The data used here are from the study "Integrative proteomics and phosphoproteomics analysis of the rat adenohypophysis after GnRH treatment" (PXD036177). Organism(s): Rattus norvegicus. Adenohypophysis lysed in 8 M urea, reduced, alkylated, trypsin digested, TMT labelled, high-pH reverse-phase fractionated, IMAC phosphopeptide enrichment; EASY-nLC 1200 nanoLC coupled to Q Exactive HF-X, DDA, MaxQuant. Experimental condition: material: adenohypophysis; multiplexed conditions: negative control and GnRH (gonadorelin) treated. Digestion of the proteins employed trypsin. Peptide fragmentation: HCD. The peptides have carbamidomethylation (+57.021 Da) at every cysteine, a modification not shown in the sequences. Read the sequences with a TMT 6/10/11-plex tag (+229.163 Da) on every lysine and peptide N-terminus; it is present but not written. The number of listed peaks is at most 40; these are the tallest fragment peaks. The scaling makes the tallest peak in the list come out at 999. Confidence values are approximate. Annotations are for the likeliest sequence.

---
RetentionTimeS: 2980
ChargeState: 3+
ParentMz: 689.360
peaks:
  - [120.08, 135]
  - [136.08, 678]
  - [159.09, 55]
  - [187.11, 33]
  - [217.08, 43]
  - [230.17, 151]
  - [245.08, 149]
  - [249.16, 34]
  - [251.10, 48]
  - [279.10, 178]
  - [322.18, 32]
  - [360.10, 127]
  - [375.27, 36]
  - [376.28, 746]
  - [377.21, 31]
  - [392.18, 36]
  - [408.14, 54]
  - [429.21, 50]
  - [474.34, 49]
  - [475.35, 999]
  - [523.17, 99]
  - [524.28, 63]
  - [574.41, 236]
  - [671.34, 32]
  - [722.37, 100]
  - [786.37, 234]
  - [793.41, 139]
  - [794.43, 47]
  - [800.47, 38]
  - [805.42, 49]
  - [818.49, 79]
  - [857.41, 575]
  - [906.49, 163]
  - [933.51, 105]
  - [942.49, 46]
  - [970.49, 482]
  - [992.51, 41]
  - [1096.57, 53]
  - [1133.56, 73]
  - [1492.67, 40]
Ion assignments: 376.28 is y1+ +K; 475.35 is y2+ +V; 574.41 is y3+ +V; 818.49 is y5+ +ED; 933.51 is y6+ +D; 1096.57 is y7+ +Y; 377.21 is b1+ +M(ox); 524.28 is b2+ +F; 671.34 is b3+ +F; 786.37 is b4+ +D; 857.41 is b5+ +A; 970.49 is b6+ +L; 1133.56 is b7+ +Y; 800.47 is y5-H2O+; 722.37 is b4-CH4SO+; 793.41 is b5-CH4SO+; 906.49 is b6-CH4SO+; 942.49 is a6+; 217.08 is internal-DE-CO; 245.08 is internal-DE; 251.10 is internal-YD-CO; 279.10 is internal-YD; 360.10 is internal-DED; 408.14 is internal-YDE; 523.17 is internal-YDED; 120.08 is immonium F; 136.08 is immonium Y; 230.17 is whole tag
Candidate: M(ox)FFDALYDEDVVK - secure, 99%
Modifications: oxidation on M1
Monoisotopic mass: 2065.0484 Da
Share of listed intensity explained: 92%
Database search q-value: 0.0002